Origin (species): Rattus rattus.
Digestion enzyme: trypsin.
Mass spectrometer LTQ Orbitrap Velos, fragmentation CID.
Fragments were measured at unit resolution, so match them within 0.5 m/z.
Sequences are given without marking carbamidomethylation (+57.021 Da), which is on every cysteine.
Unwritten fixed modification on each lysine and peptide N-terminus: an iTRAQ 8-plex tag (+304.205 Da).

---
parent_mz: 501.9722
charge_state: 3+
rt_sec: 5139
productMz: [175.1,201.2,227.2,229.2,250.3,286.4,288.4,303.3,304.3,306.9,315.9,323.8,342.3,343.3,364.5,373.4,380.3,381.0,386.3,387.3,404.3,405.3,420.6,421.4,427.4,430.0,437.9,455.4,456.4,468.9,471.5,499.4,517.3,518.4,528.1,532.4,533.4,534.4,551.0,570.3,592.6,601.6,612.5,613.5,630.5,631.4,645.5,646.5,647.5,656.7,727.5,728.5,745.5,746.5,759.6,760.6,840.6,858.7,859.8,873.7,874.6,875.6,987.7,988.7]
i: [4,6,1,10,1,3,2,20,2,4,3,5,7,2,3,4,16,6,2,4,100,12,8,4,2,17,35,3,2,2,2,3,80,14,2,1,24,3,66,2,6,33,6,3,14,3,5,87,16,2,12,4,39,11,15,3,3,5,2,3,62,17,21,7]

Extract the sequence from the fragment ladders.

In neutral form, the 3+ precursor at m/z 501.9722 has a mass of 1502.895 Da.

Starting from water plus a proton (19.018), the y series reads from the C-terminus:
y1 175.1: +156.1 = R
y2 303.3: +128.2 = Q
y3 404.3: +101.0 = T
y4 517.3: +113.0 = L/I
y5 630.5: +113.2 = L/I
y6 745.5: +115.0 = D
y7 858.7: +113.2 = L/I
From the last y ion to the intact peptide (MH+): 645.2 = an unassigned stretch

b series, reading in from the N-terminus, initial value a proton (1.007):
b2 533.4: +532.4 = a gap that fits D + L/I, or E + V, or M + P, or N + N, after taking off the terminal +304.21 (order open)
b3 646.5: +113.1 = L/I
b4 759.6: +113.1 = L/I
b5 874.6: +115.0 = D
b6 987.7: +113.1 = L/I

These steps get as far as <532.4>LLDLLTQR, leaving the gaps open. Read L as L or I.

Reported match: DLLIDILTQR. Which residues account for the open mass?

- (+304.21)-DL: calculated 532.316, observed 532.4
The peptide's calculated mass is 1502.897 Da.

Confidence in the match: secure
Fragment annotation: {"175.1": "y1", "303.3": "y2", "404.3": "y3", "517.3": "y4", "630.5": "y5", "315.9": "y5²⁺", "745.5": "y6", "373.4": "y6²⁺", "858.7": "y7", "430.0": "y7²⁺", "533.4": "b2", "646.5": "b3", "759.6": "b4", "380.3": "b4²⁺", "874.6": "b5", "437.9": "b5²⁺", "987.7": "b6", "551.0": "b7²⁺", "601.6": "b8²⁺", "387.3": "y3-NH3", "499.4": "y4-H2O", "612.5": "y5-H2O", "727.5": "y6-H2O", "592.6": "b8-H2O²⁺", "405.3": "y3+i", "518.4": "y4+i", "534.4": "b2+i", "631.4": "y5+i", "647.5": "b3+i", "746.5": "y6+i", "760.6": "b4+i", "859.8": "y7+i", "875.6": "b5+i", "988.7": "b6+i"}